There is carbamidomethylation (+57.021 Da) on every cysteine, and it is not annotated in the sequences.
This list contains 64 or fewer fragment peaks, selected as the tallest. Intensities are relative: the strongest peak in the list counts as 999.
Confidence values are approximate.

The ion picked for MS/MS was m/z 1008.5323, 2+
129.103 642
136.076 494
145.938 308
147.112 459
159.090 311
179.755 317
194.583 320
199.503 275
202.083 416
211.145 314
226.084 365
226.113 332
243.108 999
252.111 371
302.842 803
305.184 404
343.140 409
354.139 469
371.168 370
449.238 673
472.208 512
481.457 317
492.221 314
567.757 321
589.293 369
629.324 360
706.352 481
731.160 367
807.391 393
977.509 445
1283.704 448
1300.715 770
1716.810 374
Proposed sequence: MTQNQLPLLGITAWSGTGK - probable, 90%
Formula: C89H146N24O27S; Monoisotopic mass: 2015.0510 Da; Backbone bonds with an ion: 7 of 18; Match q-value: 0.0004; Taxon: Proteus mirabilis; Observed mass: 2015.050 Da
Fragment ions:
| m/z | ion |
|---|---|
| 147.112 | y1+ |
| 305.184 | y3+ |
| 449.238 | y5+ |
| 706.352 | y7+ |
| 807.391 | y8+ |
| 977.509 | y10+ |
| 1300.715 | y13+ |
| 129.103 | y1-H2O+ |
| 1283.704 | y13-NH3+ |
| 343.140 | b3-H2O+ |
| 371.168 | int QNQ |
| 159.090 | Imm-W |

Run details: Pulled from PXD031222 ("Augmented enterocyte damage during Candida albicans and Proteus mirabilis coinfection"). The study covers Candida albicans and Proteus mirabilis HI4320. The sample: strain: HI4320; medium: KBM cell culture medium; treatment: none (unconditioned medium); time: 5 h. The sample was digested using trypsin. Note that the instrument was Q Exactive HF.